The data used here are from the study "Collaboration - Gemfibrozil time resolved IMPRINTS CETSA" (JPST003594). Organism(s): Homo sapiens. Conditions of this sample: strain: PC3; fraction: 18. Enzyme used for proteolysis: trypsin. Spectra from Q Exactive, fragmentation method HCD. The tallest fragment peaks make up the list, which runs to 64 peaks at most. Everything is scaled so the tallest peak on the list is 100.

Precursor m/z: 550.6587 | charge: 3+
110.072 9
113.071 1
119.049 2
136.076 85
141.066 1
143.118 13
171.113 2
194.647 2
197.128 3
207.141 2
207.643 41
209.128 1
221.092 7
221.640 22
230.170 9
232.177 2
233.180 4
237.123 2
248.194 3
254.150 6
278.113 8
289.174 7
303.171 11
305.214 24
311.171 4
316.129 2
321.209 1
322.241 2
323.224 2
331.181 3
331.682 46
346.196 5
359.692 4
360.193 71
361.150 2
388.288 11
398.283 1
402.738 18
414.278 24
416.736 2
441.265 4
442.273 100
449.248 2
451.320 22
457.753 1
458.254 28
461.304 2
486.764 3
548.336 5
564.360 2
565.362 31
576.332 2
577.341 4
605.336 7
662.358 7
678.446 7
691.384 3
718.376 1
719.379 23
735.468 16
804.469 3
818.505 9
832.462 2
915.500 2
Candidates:
1. (+304.21)-HYGGLT(-18.01)GLNK(+304.21) (prob. 0.90)
Modifications: a TMTpro tag on the N-terminus, dehydration on T6 and a TMTpro tag on K10
Theoretical neutral mass: 1648.9546 Da
Precursor error: -0.2 ppm
Share of listed intensity explained: 82%
Observed mass: 1648.954 Da
Residues whose order the peaks leave open: none
What each peak is: {"imm(H)": 110.072, "T(-18.01)G-CO internal": 113.071, "imm(Y)": 136.076, "T(-18.01)G internal": 141.066, "GL-CO internal": 143.118, "GL internal": 171.113, "LT(-18.01) internal": 197.128, "YG internal": 221.092, "b1++": 221.640, "GLT(-18.01) internal": 254.150, "YGG internal": 278.113, "b2++": 303.171, "intact tag": 305.214, "GGLT(-18.01) internal": 311.171, "b3++": 331.682, "b4++": 360.193, "a1": 414.278, "b5++": 416.736, "b1": 442.273, "b6-H2O++": 449.248, "y1": 451.320, "b6++": 458.254, "b7++": 486.764, "y2-NH3": 548.336, "y2": 565.362, "a2": 577.341, "b2": 605.336, "b3": 662.358, "y3": 678.446, "a4": 691.384, "b4": 719.379, "y4": 735.468, "a5": 804.469, "y5": 818.505, "b5": 832.462, "b6": 915.500}